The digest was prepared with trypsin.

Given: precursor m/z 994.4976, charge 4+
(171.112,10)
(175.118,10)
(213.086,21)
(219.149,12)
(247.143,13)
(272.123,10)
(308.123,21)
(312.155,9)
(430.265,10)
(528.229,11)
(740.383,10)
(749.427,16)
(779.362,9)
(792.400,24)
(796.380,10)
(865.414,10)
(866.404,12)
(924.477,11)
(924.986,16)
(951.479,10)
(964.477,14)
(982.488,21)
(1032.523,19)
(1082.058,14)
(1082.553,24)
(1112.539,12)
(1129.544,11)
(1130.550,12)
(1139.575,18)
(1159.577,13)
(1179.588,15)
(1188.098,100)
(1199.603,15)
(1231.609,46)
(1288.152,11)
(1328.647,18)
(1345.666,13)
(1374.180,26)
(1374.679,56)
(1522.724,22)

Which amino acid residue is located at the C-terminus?
Lysine, written K.

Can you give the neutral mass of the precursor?
3973.961 Da, where the mass equals 4 times (m/z − 1.00728).

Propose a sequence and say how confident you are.
AVENGPDLSVFVGDLSPDVTDVLLH(+57.02)ETFSDRYPSVK (probable, 85%); alternatively something unlisted (unlikely, 15%)

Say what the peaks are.
1188.098 y20++, 1374.679 y24++ isotope, 1231.609 y21++, 1374.180 y24++, 1082.553 y18++ isotope, 792.400 y20+++, 1522.724 y12+, 213.086 internal-PD, 982.488 b10+, 1032.523 y17++, 1139.575 y19++, 1328.647 y11+, 924.986 y15++ isotope, 749.427 y6+, 1199.603 y10+, 1179.588 y20-NH3++, 1082.058 y18++, 964.477 b10-H2O+, 247.143 internal-VF, 1345.666 y23++, 1130.550 y19-H2O++, 219.149 internal-VF-CO, 924.477 y15++, 1129.544 b11+, 528.229 internal-PDVTD, 1288.152 y22++, 171.112 b2+, 951.479 y8+, 865.414 b9-H2O+, 430.265 y4+, 796.380 b8+, 272.123 internal-VGD, 312.155 internal-PDV, 779.362 b8-NH3+

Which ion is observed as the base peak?
Ion: y20++. m/z: 1188.098. Corresponds to the last 20 residues (PDVTDVLLHETFSDRYPSVK), charge 2+.

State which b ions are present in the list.
b2, b8, b10 and b11.

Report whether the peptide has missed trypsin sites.
Uncut after R31; total 1.